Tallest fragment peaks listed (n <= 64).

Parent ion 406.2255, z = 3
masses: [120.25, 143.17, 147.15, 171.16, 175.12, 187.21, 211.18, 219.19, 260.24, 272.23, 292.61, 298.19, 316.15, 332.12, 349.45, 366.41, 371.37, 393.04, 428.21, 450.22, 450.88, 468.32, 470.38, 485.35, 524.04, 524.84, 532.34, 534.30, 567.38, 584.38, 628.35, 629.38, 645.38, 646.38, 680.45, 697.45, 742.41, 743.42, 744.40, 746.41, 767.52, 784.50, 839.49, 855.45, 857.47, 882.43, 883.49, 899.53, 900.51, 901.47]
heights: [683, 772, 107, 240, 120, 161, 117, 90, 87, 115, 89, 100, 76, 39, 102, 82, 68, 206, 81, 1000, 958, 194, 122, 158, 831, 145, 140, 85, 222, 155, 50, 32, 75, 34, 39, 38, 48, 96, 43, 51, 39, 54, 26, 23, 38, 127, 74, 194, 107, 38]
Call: AVFPSMVGRPR
Estimated probability: 99%
Mods: none
Precursor mass error: +0.0 ppm
Matched intensity: 59%
Backbone bonds with an ion: 7 of 10
Neutral mass: 1215.655 Da
Peaks accounted for:
120.25  imm. F
143.17  a_2+
171.16  b_2+
175.12  y_1+
272.23  y_2+
292.61  y_5++
428.21  y_3+
450.22  y_8++
468.32  y_4-NH3+
485.35  y_4+
524.04  y_9++
567.38  y_5-NH3+
584.38  y_5+
784.50  y_7-H2O+
899.53  y_8+
900.51  y_8+ M+1

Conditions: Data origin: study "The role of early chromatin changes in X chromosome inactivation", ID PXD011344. Species of origin: Mus musculus. The proteins were cleaved with trypsin. How were the spectra acquired? On Orbitrap Fusion, using HCD. Fragment masses are of low resolution, good to about 0.5 m/z.